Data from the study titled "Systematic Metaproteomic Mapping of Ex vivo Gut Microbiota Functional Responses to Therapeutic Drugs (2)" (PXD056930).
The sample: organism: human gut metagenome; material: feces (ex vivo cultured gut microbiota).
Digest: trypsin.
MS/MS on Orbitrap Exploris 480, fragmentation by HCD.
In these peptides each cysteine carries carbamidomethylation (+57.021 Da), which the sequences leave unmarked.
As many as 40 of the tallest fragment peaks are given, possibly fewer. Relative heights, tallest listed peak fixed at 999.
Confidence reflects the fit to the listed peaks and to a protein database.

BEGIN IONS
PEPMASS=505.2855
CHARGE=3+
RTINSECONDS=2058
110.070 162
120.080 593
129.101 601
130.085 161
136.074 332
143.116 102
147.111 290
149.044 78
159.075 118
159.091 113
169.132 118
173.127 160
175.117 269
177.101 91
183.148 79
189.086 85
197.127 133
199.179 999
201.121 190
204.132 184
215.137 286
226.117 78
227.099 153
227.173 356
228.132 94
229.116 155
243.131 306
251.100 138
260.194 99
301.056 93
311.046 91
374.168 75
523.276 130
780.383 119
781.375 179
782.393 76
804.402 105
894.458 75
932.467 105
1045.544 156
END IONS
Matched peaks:
y(1)+: 147.111
y(2)+: 204.132
y(7)+: 804.402
y(8)+: 932.467
y(9)+: 1045.544
y(9)++: 523.276
b(2)+: 227.173
y(1)-H2O+: 129.101
y(1)-NH3+: 130.085
a(2)+: 199.179
Call: LLLELQDDKIEGK
How sure: near certain, 99%
Formula: C67H116N16O23 | Mass error: -3.5 ppm | Explained intensity: 40% | Bonds covered: 6 of 12 | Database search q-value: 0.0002 | Neutral mass: 1512.835 Da | Order not fixed by the main ion series: L3-E4, D7-E11